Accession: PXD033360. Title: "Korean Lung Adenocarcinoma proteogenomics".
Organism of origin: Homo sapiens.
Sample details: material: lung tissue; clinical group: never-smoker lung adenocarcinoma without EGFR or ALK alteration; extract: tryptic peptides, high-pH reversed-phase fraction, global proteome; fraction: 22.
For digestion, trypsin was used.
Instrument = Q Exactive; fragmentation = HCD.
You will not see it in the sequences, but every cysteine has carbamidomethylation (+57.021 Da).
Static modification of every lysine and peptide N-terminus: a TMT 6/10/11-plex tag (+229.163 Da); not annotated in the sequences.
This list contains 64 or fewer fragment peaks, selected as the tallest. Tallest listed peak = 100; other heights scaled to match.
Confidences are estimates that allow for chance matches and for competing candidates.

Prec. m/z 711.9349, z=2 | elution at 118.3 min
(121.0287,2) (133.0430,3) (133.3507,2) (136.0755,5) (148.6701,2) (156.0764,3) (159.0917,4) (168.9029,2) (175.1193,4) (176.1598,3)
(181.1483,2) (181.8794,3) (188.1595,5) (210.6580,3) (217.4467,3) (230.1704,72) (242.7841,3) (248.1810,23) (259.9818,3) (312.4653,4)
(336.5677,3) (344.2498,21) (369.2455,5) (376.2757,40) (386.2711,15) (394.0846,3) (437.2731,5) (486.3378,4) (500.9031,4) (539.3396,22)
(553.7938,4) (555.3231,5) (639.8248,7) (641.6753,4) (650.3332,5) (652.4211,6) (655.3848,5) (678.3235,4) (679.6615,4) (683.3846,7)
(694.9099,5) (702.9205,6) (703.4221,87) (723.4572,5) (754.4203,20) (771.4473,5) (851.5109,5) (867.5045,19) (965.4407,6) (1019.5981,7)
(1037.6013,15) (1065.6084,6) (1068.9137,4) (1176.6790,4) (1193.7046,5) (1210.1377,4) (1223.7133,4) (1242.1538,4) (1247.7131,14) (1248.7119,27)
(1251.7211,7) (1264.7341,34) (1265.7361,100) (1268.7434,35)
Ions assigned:
  703.4221 precursor-NH3^2+
  230.1704 tag ion
  376.2757 y1
  539.3396 y2
  754.4203 b4-NH3
  867.5045 b5-NH3
  1037.6013 y6
  386.2711 b1
  683.3846 b3-NH3
  702.9205 precursor-H2O^2+
  652.4211 y3
  555.3231 b2-NH3
  771.4473 b4
  136.0755 immonium Y
  851.5109 y5
  723.4572 y4
  159.0917 immonium W
Match: RWQAIYK (99%)
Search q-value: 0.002
Taxon: Homo sapiens
Precursor neutral mass: 1421.855 Da